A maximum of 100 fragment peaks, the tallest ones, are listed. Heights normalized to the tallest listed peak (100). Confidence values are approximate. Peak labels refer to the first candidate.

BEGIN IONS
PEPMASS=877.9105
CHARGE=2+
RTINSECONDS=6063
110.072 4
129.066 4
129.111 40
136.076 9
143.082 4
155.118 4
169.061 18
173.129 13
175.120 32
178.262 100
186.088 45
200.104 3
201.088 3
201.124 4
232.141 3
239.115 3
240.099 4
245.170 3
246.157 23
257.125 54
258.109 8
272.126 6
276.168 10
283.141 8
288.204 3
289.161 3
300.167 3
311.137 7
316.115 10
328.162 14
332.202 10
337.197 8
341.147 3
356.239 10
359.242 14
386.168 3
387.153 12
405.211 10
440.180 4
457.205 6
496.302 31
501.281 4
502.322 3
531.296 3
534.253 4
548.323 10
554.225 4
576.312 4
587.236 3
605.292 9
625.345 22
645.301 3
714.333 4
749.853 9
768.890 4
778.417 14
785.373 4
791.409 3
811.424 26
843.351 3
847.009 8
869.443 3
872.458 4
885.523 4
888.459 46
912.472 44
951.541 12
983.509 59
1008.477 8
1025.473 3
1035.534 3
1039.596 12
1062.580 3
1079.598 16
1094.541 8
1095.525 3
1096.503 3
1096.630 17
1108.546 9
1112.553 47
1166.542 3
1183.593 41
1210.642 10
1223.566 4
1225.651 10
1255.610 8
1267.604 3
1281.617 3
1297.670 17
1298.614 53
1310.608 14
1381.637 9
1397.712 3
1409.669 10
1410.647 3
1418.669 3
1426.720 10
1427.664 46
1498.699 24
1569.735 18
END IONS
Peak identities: 175.12 = y1, 246.16 = y2, 359.24 = y3, 496.30 = y4, 625.35 = y5, 811.42 = y6, 912.47 = y7, 983.51 = y8, 1112.55 = y9, 1183.59 = y10, 1298.61 = y11, 1427.66 = y12, 714.33 = y12^2, 1498.70 = y13, 749.85 = y13^2, 1569.74 = y14, 785.37 = y14^2, 186.09 = b2, 257.13 = b3, 328.16 = b4, 457.21 = b5, 843.35 = b9, 1094.54 = y9-18, 1095.53 = y9-17, 169.06 = b2-17, 239.12 = b3-18, 240.10 = b3-17, 311.14 = b4-17, 440.18 = b5-17, 554.23 = b6-18, 300.17 = a4, 143.08 = int AA, 200.10 = int QA, 201.09 = int AE, 272.13 = int AAE, 316.12 = int AED, 387.15 = int AAED, 110.07 = Imm-H
Matches:
  GQAAEDAEATWEHIAR [secure, 99%]
Modifications: none | Chemical formula: C74H111N23O27 | Explained intensity: 55% | Cleavages seen: 14 of 15 | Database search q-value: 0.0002 | Species: Rhizobium etli | Precursor neutral mass: 1753.806 Da

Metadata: Source species: Rhizobium etli CFN 42. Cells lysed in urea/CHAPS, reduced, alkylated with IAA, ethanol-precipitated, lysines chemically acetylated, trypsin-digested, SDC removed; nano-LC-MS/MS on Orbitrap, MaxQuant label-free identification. Conditions of this sample: strain: CFN42; material: bacteroids from root nodules; setting: symbiosis with Phaseolus vulgaris; time: 18 days post-inoculation. The protein sample was treated with trypsin for digestion. For these measurements the instrument was LTQ and fragmentation was done by HCD.